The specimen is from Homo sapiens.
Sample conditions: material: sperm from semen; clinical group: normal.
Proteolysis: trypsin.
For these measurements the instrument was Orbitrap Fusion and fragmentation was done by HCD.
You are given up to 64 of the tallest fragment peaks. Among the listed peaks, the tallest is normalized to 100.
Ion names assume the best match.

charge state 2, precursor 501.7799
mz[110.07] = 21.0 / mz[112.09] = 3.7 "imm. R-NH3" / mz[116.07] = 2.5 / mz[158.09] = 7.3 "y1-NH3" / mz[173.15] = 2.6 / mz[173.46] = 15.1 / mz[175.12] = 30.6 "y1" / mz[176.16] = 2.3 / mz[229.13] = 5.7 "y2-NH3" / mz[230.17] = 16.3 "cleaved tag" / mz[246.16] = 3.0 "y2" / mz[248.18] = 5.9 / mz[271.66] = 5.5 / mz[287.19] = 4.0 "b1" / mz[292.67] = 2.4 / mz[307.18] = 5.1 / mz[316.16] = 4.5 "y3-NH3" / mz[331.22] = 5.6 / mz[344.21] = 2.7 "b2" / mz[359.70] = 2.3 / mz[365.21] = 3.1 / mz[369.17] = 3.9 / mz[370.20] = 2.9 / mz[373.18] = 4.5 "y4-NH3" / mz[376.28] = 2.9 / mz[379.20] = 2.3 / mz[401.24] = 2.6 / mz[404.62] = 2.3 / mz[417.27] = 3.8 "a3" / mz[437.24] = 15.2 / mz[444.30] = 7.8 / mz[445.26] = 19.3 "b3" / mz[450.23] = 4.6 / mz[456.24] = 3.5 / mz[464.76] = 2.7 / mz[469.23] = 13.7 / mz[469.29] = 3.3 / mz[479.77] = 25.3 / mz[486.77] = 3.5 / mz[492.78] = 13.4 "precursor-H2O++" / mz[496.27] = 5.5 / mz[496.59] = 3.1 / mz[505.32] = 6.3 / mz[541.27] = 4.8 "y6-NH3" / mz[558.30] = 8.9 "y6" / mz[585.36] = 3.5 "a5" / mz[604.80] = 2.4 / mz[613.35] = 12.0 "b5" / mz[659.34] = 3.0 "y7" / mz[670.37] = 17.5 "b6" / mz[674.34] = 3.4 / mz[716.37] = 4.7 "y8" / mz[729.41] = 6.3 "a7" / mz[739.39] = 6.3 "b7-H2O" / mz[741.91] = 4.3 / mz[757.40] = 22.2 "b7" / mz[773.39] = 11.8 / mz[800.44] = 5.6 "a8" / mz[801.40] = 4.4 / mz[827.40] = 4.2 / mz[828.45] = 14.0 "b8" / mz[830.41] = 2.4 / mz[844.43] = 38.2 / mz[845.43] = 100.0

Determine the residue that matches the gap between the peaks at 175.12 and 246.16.
Observed difference: 71.04. Matching residue: alanine (A). Residue mass: 71.04.

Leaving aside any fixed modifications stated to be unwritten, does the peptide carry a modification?
Yes. To report: a TMT 6/10/11-plex tag on the N-terminus.

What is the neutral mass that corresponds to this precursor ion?
The value is 1001.545 Da, the product of (m/z − 1.00728) and 2.

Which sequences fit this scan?
1) [+229.1629]-GGTPAGSAR (0.99)

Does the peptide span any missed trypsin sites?
No, none.

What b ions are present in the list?
b1, b2, b3, b5, b6, b7 and b8.

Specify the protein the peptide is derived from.
Dihydropyrimidinase-related protein 3 (DPYSL3, Q14195), residues 512 to 520.